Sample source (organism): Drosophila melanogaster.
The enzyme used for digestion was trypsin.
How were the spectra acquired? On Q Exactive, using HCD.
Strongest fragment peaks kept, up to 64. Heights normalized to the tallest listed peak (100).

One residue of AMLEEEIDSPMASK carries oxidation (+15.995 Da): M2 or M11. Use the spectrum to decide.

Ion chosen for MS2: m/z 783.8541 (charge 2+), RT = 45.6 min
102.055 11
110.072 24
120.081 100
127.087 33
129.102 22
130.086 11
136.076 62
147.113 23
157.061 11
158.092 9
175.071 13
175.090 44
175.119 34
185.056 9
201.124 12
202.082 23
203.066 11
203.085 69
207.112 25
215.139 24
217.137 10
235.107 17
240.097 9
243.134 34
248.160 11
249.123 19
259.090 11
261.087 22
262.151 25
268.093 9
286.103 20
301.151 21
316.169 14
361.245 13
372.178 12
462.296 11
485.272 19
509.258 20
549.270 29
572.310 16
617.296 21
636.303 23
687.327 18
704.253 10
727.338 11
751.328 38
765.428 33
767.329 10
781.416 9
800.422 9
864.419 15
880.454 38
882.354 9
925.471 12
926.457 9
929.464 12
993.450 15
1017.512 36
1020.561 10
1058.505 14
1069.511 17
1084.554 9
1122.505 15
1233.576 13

Modification site M11, peptide AMLEEEIDSPM[Oxidation]ASK. What is seen for b2 at 203.085, y5 at 549.270 and y7 at 751.328 fits M11 and does not fit M2.

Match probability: 0.99
Labelled peaks:
immonium E 102.055
y1-H2O 129.102
y1-NH3 130.086
y1 147.113
a2 175.090
b2 203.085
b3 316.169
internal LEE 372.178
y5-CH4SO 485.272
y5 549.270
y6 636.303
y7-CH4SO 687.327
y7 751.328
y8 864.419
y9-CH4SO 929.464
y9 993.450
y10-CH4SO 1058.505
y10 1122.505